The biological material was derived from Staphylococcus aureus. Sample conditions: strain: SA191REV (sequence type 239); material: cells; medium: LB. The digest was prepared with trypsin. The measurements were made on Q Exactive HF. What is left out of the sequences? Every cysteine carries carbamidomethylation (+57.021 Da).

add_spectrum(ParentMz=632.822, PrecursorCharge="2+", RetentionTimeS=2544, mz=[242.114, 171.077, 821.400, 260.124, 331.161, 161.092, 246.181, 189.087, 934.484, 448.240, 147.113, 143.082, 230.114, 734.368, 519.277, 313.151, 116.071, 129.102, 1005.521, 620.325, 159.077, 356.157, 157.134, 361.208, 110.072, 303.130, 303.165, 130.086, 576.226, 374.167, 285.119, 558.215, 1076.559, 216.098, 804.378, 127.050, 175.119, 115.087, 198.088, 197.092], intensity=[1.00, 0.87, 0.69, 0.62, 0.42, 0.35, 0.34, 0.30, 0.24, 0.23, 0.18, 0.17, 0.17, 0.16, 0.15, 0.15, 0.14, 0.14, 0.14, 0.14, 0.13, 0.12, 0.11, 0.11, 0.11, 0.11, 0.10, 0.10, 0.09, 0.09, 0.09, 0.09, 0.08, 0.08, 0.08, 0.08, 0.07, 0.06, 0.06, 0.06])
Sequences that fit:
1. TSAAISNTASDVK | 0.99
Modified residues: none
Monoisotopic mass: 1263.6307 Da
Bond coverage: 11 of 12
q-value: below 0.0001
Precursor neutral mass: 1263.629 Da
Order taken from the database: T1-S2
Explained peaks:
115.087  int. AA-CO
129.102  y1-H2O
130.086  y1-NH3
143.082  int. AA
147.113  y1
159.077  int. SA
161.092  a2
171.077  b2-H2O
189.087  b2
198.088  int. NT-H2O
216.098  int. NT
230.114  int. SAA
242.114  b3-H2O
246.181  y2
260.124  b3
285.119  int. SNT-H2O
303.130  int. SNT
303.165  a4
313.151  b4-H2O
331.161  b4
361.208  y3
374.167  int. SNTA
448.240  y4
519.277  y5
620.325  y6
734.368  y7
804.378  y8-NH3
821.400  y8
934.484  y9
1005.521  y10
1076.559  y11